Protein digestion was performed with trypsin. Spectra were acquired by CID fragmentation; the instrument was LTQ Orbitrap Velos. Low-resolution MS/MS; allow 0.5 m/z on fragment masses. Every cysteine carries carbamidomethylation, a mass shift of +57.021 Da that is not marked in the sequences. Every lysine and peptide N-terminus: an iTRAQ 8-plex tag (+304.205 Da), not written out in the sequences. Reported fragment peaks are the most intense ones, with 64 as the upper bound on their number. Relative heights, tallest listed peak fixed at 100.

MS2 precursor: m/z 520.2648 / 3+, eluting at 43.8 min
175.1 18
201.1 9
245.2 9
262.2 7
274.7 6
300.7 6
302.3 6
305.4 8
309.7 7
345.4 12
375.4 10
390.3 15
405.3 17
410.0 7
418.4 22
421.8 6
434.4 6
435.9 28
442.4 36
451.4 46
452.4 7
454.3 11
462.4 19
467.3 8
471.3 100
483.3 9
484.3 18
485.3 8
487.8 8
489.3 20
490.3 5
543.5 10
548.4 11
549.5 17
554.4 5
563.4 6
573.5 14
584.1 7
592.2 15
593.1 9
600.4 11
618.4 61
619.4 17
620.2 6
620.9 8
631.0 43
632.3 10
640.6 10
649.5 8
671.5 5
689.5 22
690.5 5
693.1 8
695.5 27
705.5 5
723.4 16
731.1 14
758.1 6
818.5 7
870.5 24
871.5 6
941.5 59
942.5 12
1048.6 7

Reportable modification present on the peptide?
None to report.

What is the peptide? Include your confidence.
* EECFAVGSLSR: 0.99

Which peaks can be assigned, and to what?
175.1,y1
262.2,y2
375.4,y3
462.4,y4
618.4,y6
309.7,y6++
689.5,y7
345.4,y7++
434.4,b1
723.4,b3
870.5,b4
941.5,b5
471.3,b5++
549.5,b7++
649.5,b9++
693.1,b10++
245.2,y2-NH3
600.4,y6-H2O
671.5,y7-H2O
818.5,y8-H2O
410.0,y8-H2O++
554.4,y10-H2O++
705.5,b3-H2O
619.4,y6 iso1
690.5,y7 iso1
871.5,b4 iso1
942.5,b5 iso1